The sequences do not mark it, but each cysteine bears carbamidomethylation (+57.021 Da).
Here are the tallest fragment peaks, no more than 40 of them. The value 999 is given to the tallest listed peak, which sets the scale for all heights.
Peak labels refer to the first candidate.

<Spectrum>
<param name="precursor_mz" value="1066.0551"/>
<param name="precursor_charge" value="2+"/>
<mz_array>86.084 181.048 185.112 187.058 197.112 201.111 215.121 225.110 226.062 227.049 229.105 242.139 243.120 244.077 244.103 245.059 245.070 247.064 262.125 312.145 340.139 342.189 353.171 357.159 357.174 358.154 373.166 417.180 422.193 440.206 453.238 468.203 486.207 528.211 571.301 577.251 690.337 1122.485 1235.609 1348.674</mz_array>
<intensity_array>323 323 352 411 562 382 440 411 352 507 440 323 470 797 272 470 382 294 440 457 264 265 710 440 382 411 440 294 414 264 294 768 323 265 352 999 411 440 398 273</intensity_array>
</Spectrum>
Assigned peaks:
577.251 y5
690.337 y6
373.166 y3-H2O
468.203 b4-H2O
Assignment: ELQDIIAILGMDELGEEDK
Confidence in the match: possible
Not ruled out: n/a
Measured neutral mass: 2130.096 Da

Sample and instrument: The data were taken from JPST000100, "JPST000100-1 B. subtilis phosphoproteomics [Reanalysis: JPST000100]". The sample analysed here came from Bacillus subtilis. Recorded for this sample: extract: phosphopeptide enrichment. Protein cleavage by trypsin. MS instrument: TripleTOF 5600.